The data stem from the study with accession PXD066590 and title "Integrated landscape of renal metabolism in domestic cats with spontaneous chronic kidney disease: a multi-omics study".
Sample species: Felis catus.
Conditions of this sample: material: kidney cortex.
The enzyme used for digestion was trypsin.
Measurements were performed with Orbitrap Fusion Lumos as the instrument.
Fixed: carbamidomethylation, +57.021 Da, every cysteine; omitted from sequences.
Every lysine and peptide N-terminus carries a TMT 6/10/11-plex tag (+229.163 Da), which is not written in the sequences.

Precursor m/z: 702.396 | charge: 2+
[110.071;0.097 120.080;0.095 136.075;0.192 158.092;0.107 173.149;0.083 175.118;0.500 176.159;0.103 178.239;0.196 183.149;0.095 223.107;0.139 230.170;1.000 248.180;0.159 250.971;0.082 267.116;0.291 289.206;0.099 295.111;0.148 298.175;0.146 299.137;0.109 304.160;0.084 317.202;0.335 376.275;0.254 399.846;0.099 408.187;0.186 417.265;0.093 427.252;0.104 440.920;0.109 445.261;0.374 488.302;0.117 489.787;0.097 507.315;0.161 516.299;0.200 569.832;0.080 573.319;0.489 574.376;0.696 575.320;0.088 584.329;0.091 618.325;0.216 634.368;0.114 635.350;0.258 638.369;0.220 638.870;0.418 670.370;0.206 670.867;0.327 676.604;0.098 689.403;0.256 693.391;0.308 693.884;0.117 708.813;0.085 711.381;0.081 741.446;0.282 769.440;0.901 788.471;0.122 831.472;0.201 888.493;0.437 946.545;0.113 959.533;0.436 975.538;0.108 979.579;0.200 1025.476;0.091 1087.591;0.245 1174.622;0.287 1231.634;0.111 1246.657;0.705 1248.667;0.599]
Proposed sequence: SQAGPVPLSYR, 0.99
Bond coverage: 8 of 10
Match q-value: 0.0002
Precursor neutral mass: 1402.777 Da
Interpreted peaks:
mz,ion
136.075,imm. Y
158.092,y1-17
175.118,y1
230.170,intact tag
289.206,a1
298.175,internal PLS
317.202,b1
408.187,y3-17
417.265,a2
427.252,b2-18
445.261,b2
488.302,a3
516.299,b3
573.319,b4
618.325,y5-17
635.350,y5
670.370,b5
693.391,precursor-18^2
693.884,precursor-17^2
741.446,a6
769.440,b6
831.472,y7
888.493,y8
959.533,y9
979.579,b8
1087.591,y10